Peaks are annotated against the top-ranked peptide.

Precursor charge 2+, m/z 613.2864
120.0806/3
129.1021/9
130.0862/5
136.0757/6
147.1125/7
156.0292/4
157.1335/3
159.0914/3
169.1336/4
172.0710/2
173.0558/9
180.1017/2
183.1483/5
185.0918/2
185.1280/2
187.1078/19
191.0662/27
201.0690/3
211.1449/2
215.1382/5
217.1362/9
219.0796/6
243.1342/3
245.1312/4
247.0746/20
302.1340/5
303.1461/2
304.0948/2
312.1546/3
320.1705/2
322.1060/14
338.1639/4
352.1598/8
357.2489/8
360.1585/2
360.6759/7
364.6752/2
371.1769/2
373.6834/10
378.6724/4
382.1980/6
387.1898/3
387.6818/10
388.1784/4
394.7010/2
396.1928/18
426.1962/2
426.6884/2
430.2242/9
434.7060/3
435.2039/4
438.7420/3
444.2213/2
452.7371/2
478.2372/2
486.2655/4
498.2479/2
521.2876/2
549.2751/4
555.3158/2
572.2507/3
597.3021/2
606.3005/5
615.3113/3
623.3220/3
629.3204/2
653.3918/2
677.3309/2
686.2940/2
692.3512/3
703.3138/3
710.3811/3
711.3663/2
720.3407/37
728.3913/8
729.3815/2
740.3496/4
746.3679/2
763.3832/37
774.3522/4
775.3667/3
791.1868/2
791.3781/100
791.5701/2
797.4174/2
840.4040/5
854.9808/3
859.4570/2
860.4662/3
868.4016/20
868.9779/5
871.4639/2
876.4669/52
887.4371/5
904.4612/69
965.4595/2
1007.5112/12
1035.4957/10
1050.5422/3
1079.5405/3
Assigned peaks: 191.0662 (y2+), 322.1060 (y3+), 320.1705 (b2+), 478.2372 (b4+), 549.2751 (b5+), 606.3005 (b6+), 720.3407 (b7+), 360.6759 (b7++), 791.3781 (b8+), 396.1928 (b8++), 904.4612 (b9+), 452.7371 (b9++), 1035.4957 (b10+), 173.0558 (y2-H2O+), 304.0948 (y3-H2O+), 303.1461 (b2-NH3+), 703.3138 (b7-NH3+), 352.1598 (b7-NH3++), 774.3522 (b8-NH3+), 387.1898 (b8-H2O++), 387.6818 (b8-NH3++), 887.4371 (b9-NH3+), 444.2213 (b9-NH3++), 763.3832 (a8+), 876.4669 (a9+), 1007.5112 (a10+), 157.1335 (int AL-CO), 172.0710 (int GN), 185.1280 (int AL), 217.1362 (int LM-CO), 219.0796 (int MD-CO), 245.1312 (int LM), 247.0746 (int MD), 360.1585 (int LMD), 136.0757 (Y immonium)
Proposed peptides:
1) YRGTAGNALMDG | 0.99
PTMs: none | Molecular formula: C50H80N16O18S | Error: +2.1 ppm | Intensity explained: 66% | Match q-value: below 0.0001 | Protein match: Fibrinogen beta chain (FGB, P02675) | Protein positions: 375-386 | Specificity: one end was not made by the enzyme | Stretches of unproven order: Y1-R2, G3-T4, D11-G12

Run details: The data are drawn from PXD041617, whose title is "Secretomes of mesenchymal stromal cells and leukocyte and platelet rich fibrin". The biological material was derived from Homo sapiens. The sample: material: L-PRF conditioned medium; extract: conditioned medium, 3 kDa ultrafiltration. Digestion enzyme: trypsin. The measurements used LTQ Orbitrap Elite as the mass spectrometer and HCD for fragmentation.